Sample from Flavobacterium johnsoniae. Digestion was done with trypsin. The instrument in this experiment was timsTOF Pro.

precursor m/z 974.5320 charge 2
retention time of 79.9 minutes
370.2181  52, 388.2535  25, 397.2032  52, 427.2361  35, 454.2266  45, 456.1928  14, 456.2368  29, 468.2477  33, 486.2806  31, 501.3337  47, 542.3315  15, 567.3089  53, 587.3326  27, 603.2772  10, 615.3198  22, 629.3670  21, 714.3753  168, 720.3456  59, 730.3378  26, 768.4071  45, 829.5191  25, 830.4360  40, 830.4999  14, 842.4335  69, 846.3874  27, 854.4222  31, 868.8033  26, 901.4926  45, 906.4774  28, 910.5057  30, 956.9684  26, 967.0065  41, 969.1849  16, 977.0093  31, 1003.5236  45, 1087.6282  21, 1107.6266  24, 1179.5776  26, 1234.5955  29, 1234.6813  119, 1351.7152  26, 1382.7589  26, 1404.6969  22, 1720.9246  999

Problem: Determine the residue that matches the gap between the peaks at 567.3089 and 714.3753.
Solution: Taking the difference yields 147.0664, in agreement with phenylalanine (F), residue mass 147.0684.

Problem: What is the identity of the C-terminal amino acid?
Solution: Lysine, K.

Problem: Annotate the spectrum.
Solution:
- y4, 388.2535
- y5 +L, 501.3337
- y8 +NTL, 829.5191
- y12, 1234.6813
- y16, 1720.9246
- y17²⁺ +V, 910.5057
- b5, 454.2266
- b6 +I, 567.3089
- b7 +F, 714.3753
- b9 +GA, 842.4335
- y17-H2O²⁺, 901.4926
- AVPE internal, 397.2032

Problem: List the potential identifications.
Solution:
1. GAVPEIFGANYNTLLAGIK | 99%

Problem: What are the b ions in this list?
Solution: b5, b6, b7 and b9.